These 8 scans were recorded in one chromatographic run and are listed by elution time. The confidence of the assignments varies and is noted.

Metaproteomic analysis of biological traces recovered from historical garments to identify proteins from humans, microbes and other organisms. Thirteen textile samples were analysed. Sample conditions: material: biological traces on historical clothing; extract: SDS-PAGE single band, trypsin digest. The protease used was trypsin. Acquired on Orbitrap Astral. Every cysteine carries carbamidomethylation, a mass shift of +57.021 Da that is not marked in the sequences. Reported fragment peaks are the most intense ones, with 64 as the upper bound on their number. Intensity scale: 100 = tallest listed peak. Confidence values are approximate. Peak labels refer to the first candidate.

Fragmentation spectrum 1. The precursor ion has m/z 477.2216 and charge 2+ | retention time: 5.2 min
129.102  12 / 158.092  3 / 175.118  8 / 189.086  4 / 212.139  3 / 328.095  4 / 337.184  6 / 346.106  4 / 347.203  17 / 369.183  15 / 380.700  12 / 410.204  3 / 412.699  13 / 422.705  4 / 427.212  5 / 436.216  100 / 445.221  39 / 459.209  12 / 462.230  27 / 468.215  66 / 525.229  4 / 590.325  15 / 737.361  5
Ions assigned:
175.12	y1
347.20	y3
462.23	y4
590.33	y5
737.36	y6
369.18	y6^2
412.70	y7^2
158.09	y1-NH3
337.18	y6-CH4SO^2
380.70	y7-CH4SO^2
346.11	b3-H2O
189.09	a2
445.22	prec-CH4SO^2
468.22	prec-H2O^2
Ranking: {"ESM[+15.9949]KDTAR": "firm"}
Theoretical neutral mass: 952.4284 Da
Share of listed intensity explained: 62%
Neutral mass: 952.429 Da
Residues the ladder does not order: T6-A7

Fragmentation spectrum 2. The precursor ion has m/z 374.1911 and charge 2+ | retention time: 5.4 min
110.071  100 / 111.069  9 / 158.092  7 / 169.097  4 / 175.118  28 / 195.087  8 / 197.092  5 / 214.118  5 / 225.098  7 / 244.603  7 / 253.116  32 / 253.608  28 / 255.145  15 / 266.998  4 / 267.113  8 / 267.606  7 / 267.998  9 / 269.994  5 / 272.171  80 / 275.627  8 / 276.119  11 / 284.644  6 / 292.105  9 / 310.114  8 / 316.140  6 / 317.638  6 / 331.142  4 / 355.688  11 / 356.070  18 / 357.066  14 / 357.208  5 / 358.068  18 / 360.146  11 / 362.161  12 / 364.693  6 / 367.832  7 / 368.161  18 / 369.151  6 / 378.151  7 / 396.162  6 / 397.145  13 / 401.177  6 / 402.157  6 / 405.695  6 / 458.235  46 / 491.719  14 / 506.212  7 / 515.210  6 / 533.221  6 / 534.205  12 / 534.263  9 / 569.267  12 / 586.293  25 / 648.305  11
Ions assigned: none
Ranking: unidentified
Neutral mass: 746.368 Da

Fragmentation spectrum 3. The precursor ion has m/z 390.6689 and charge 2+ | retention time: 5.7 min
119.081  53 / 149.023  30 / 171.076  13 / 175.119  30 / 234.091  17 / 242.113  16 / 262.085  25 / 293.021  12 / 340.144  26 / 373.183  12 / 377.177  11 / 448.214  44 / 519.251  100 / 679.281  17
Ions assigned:
175.12	y1
377.18	y3
448.21	y4
519.25	y5
679.28	y6
340.14	y6^2
262.09	b2
234.09	a2
Ranking: {"TCAASDR": "good"}
Theoretical neutral mass: 779.3232 Da
Share of listed intensity explained: 67%
Neutral mass: 779.323 Da
Residues the ladder does not order: S5-D6

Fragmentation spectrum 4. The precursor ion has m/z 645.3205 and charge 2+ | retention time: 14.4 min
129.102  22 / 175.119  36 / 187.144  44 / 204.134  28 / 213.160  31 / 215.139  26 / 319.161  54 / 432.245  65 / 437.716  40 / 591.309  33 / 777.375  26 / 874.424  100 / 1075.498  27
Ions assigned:
175.12	y1
591.31	y5
777.38	y7
874.42	y8
437.72	y8^2
1075.50	y10
215.14	b2
187.14	a2
Ranking: {"ITSNPGESTLDR": "good"}
Theoretical neutral mass: 1288.6259 Da
Share of listed intensity explained: 62%
Neutral mass: 1288.626 Da
Residues the ladder does not order: I1-T2, S3-N4, G6-E7, S8-D11

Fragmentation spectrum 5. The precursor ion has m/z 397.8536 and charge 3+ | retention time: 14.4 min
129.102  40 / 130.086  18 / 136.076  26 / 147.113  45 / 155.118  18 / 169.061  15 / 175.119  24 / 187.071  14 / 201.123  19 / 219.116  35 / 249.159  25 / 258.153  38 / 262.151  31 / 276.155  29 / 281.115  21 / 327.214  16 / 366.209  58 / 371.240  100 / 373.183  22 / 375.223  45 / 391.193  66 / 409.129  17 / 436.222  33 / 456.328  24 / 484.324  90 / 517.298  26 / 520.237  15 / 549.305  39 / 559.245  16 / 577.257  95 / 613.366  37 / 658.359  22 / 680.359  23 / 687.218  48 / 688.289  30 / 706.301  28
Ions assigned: none
Ranking: no reliable match
Neutral mass: 1190.539 Da

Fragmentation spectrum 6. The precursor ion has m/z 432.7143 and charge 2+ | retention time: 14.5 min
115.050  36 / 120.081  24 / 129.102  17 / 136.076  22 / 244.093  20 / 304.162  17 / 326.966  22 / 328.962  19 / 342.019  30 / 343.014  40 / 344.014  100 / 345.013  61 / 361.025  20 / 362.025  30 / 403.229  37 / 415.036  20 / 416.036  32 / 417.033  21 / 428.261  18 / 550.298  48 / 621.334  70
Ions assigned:
304.16	y2
403.23	y3
550.30	y4
621.33	y5
115.05	b2
244.09	b3
120.08	imm. F
Ranking: {"GGEAFVER": "good"}
Theoretical neutral mass: 863.4137 Da
Share of listed intensity explained: 36%
Neutral mass: 863.414 Da
Residues the ladder does not order: E7-R8

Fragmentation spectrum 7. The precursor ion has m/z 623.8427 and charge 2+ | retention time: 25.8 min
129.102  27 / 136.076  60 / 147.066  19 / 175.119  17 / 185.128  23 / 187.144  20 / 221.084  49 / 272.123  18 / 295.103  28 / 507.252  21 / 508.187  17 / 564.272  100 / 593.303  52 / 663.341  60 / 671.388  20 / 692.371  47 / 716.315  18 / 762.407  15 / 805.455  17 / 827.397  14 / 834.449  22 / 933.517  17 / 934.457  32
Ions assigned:
175.12	y1
593.30	y5
692.37	y6
805.46	y7
933.52	y8
185.13	b2
Ranking: {"LAEQLVSPFSR": "firm"}
Theoretical neutral mass: 1245.6717 Da
Share of listed intensity explained: 24%
Neutral mass: 1245.671 Da
Residues the ladder does not order: L1-A2, S7-S10
Probable second peptide in the scan: AKGFPVAYVGDVVGTGSSR, 3+, precursor 623.00. Ions: y5 507.25, y6 564.27, y7 663.34, b7 671.39, y8 762.41, b8 834.45, y10 934.46

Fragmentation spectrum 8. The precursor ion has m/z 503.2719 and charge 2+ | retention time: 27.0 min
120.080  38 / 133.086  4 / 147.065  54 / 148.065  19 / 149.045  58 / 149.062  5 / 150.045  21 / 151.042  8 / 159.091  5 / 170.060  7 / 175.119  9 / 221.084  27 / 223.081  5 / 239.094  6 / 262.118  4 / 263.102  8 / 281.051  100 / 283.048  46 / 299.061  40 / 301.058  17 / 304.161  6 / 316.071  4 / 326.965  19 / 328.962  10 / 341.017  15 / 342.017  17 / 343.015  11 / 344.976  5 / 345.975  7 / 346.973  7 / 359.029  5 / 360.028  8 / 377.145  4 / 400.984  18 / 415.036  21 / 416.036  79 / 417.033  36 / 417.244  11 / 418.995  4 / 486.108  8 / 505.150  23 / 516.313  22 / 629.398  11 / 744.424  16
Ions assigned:
175.12	y1
304.16	y2
417.24	y3
516.31	y4
629.40	y5
744.42	y6
262.12	b3
377.15	b4
120.08	imm. F
Ranking: {"GGFDLVLER": "good"}
Theoretical neutral mass: 1004.5291 Da
Share of listed intensity explained: 14%
Neutral mass: 1004.529 Da
Residues the ladder does not order: G1-F3